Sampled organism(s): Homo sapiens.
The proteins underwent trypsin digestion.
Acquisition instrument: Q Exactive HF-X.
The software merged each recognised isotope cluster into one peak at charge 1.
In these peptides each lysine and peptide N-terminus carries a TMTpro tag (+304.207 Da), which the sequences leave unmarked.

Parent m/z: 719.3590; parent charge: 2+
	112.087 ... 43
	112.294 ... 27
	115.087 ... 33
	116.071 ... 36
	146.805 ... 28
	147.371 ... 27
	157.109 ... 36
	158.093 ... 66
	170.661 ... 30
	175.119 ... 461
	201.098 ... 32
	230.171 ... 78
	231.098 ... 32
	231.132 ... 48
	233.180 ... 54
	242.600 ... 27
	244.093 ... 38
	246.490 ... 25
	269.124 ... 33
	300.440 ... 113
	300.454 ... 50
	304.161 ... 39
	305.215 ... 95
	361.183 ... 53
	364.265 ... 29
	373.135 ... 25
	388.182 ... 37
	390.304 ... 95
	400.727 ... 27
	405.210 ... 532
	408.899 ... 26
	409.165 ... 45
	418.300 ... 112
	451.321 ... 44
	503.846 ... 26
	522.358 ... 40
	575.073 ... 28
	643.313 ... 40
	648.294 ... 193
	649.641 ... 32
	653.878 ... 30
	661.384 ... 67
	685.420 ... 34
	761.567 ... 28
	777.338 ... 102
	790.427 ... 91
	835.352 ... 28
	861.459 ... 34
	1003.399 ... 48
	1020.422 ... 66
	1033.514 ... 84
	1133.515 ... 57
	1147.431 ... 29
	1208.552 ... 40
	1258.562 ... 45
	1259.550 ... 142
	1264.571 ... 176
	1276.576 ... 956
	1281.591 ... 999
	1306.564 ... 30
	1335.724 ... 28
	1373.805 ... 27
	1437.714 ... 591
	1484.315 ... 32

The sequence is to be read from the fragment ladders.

Precursor m/z 719.3590 at 2+ works out to 1436.703 Da neutral mass.

y ions in order from the C-terminus, measured from water plus a proton (19.018):
y1 175.119: +156.101 = R
y2 304.161: +129.042 = E
y3 405.210: +101.049 = T
y? 648.294: +243.084 = possibly D + Q, or E + N, or G + W
y? 777.338: +129.044 = E
y? 1020.422: +243.084 = possibly D + Q, or E + N, or G + W
MH+ exceeds the last y ion by 417.29, corresponding to L/I with the terminal +304.21

b series (read from the N-terminus; start 1.007, a proton):
b1 418.300: +417.293 = L/I with the terminal +304.21
b3 661.384: +243.084 = possibly D + Q, or E + N, or G + W
b4 790.427: +129.043 = E
b5 861.459: +71.032 = A
b7 1033.514: +172.055 = possibly D + G
What remains between the final b ion and the whole peptide (MH+, less water)? 386.19 = a gap, left open

Sequence with mass gaps: L[243.084 Da]EA[172.055 Da]TER. Each L may be isoleucine.

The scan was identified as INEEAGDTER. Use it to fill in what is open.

Gap 243.084 -> NE (243.086)
Gap 172.055 -> GD (172.048)
Calculated mass 1436.707 Da; observed 1436.703 Da.

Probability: 0.99
Explained peaks:
* 112.087 = imm(R-NH3)
* 157.109 = y1-H2O
* 158.093 = y1-NH3
* 175.119 = y1
* 244.093 = int AGD
* 304.161 = y2
* 305.215 = intact tag
* 373.135 = int NEE
* 388.182 = y3-NH3
* 390.304 = a1
* 405.210 = y3
* 418.300 = b1
* 648.294 = y6
* 661.384 = b3
* 777.338 = y7
* 790.427 = b4
* 861.459 = b5
* 1003.399 = y9-NH3
* 1020.422 = y9
* 1033.514 = b7
* 1437.714 = precursor